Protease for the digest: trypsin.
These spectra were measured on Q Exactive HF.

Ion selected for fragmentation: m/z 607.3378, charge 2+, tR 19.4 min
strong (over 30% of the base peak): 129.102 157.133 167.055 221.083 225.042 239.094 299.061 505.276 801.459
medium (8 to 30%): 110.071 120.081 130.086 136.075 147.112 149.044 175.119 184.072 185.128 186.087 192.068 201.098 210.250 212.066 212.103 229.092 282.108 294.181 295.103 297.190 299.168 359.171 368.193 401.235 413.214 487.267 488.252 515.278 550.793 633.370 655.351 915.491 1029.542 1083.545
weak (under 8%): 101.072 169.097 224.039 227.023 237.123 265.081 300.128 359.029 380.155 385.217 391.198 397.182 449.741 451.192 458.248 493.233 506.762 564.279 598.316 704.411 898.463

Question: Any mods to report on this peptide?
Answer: No, there is none to report.

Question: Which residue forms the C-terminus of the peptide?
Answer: Lysine [K].

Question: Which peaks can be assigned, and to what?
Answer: y1 +K (147.11), y2 +F (294.18), y4 +PN (505.28), y5 +K (633.37), y6 +A (704.41), y7 +P (801.46), y7++ (401.24), y8 +N (915.49), y8++ (458.25), y9 +N (1029.54), y9++ (515.28), y10++ +A (550.79), b2 +IA (185.13), b3 +N (299.17), b4 +N (413.21), y1-H2O (129.10), y1-NH3 (130.09), y3-NH3 (391.20), y4-H2O (487.27), y4-NH3 (488.25), y8-NH3++ (449.74), y9-NH3++ (506.76), y10-NH3 (1083.55), b5-NH3 (493.23), b6-NH3 (564.28), a2 (157.13), a4 (385.22), internal PA (169.10), internal AN (186.09), internal NN-CO (201.10), internal NP (212.10), internal NN (229.09), internal PAK (297.19), internal ANN (300.13), internal PNF (359.17), internal ANNP (397.18), internal PAKPNF (655.35), F immonium (120.08)

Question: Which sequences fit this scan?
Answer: IANNPAKPNFK
Probability: 99%
Runners-up: none in contention

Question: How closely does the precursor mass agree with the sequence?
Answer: The calculated value is m/z 607.3380, and the resulting error is -0.4 ppm.